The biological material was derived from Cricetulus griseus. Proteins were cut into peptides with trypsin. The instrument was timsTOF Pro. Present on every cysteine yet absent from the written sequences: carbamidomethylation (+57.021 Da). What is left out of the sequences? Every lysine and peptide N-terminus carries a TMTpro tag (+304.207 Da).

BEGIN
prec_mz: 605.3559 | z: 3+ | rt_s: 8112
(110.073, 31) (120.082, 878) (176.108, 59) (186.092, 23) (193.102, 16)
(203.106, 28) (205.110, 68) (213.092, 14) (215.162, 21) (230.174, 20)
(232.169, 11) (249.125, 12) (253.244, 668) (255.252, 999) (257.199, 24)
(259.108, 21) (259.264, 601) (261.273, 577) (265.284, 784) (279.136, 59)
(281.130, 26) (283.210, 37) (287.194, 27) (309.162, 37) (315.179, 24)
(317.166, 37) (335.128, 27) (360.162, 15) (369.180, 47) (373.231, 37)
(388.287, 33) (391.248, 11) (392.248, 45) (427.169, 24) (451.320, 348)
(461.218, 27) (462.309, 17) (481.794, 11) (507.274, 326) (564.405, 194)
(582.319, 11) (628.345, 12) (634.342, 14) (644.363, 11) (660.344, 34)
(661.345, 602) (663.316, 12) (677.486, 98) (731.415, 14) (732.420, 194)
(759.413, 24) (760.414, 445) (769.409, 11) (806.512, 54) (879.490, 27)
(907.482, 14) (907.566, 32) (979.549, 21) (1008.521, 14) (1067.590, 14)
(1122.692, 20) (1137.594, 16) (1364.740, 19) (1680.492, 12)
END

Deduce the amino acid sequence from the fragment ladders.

Neutral precursor mass: 1813.046 Da, from m/z 605.3559 at charge 3+.

y ladder (C-terminus first), start = water + proton (19.018):
y1 451.320: +432.302 = K(+304.21)
y2 564.405: +113.085 = L/I
y3 677.486: +113.081 = L/I
y5 907.566: +230.080 = a mass that would fit E + T
MH+ - last y ion: 906.49 = a gap, left open

b ladder (N-terminus first), start = proton (1.007):
b1 392.248: +391.241 = S with the terminal +304.21
b2 507.274: +115.026 = D
b4 661.345: +154.071 = a mass that would fit G + P
b5 760.414: +99.069 = V
b6 907.482: +147.068 = F
b7 1008.521: +101.039 = T

Given the precursor mass, the b ion at 1008.521 and the y ion at 677.486 break bonds that are 129.05 apart: E

What the steps support is SD[154.071 Da]VFTELLK; they leave the rest open. L is written for L/I.

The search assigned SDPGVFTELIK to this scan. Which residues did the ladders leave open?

Gap 154.071 -> PG (154.074)
Total: 1813.048 Da calculated, 1813.046 Da from the precursor.

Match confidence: almost certain
Assigned peaks:
120.08,imm. F
392.25,b1
451.32,y1
507.27,b2
564.41,y2
661.35,b4
677.49,y3
732.42,a5
760.41,b5
879.49,a6
907.48,b6
907.57,y5
1008.52,b7
1137.59,b8